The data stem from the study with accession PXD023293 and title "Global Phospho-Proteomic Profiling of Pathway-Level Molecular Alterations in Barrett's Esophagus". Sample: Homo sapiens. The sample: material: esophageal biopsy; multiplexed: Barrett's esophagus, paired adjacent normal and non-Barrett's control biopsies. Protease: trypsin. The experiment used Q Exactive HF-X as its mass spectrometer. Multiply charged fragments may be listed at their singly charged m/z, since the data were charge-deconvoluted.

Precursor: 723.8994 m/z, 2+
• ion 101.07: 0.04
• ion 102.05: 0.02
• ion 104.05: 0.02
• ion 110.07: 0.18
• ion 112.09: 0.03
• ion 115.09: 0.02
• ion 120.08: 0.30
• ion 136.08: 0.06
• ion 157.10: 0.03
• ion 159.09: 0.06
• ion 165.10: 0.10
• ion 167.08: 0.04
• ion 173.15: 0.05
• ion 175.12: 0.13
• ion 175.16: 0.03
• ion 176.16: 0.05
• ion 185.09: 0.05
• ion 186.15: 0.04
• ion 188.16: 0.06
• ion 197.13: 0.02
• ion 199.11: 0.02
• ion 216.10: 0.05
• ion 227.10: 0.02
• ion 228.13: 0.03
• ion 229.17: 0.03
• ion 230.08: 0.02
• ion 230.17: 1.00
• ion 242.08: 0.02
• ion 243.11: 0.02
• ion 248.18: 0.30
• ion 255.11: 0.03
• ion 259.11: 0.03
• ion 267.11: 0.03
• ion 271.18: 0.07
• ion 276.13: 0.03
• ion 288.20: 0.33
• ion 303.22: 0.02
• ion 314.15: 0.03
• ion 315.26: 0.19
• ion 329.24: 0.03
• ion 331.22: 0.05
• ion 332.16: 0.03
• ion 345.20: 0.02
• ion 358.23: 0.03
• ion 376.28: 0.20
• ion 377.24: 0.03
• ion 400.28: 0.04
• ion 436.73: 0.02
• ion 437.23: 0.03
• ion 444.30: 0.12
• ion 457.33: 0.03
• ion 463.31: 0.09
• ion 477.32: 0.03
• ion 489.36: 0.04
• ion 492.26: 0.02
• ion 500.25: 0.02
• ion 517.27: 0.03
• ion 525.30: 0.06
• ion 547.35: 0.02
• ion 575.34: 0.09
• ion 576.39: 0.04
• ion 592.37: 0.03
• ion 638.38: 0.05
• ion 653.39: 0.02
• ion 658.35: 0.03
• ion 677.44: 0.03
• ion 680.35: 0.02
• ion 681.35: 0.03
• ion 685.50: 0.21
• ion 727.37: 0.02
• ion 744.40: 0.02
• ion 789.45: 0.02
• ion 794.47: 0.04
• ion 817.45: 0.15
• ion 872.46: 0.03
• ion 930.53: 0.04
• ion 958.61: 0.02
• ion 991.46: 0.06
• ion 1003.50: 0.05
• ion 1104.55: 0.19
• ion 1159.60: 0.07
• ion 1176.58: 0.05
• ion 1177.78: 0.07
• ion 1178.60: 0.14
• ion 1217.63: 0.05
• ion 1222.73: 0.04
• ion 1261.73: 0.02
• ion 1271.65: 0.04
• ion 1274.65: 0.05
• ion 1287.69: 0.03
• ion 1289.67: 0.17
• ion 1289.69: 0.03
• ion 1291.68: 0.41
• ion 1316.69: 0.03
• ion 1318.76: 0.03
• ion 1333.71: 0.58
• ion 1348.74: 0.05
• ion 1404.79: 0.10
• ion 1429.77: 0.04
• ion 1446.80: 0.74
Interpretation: [TMT6plex]-ITMQNLNDRL, probability 50% or [TMT6plex]-LTMQNLNDRL, probability 50%
Neutral mass: 1445.784 Da
Peak annotations (best match): 288.20: y2, 517.27: y4, 744.40: y6, 872.46: y7, 1003.50: y8, 1104.55: y9, 444.30: b2, 575.34: b3, 817.45: b5, 930.53: b6, 1159.60: b8, 658.35: b9++, 271.18: y2-NH3, 500.25: y4-NH3, 727.37: y6-NH3, 315.26: a1, 547.35: a3, 789.45: a5, 1446.80: prec, 101.07: immonium Q, 104.05: immonium M, 112.09: immonium R-NH3, 230.17: cleaved tag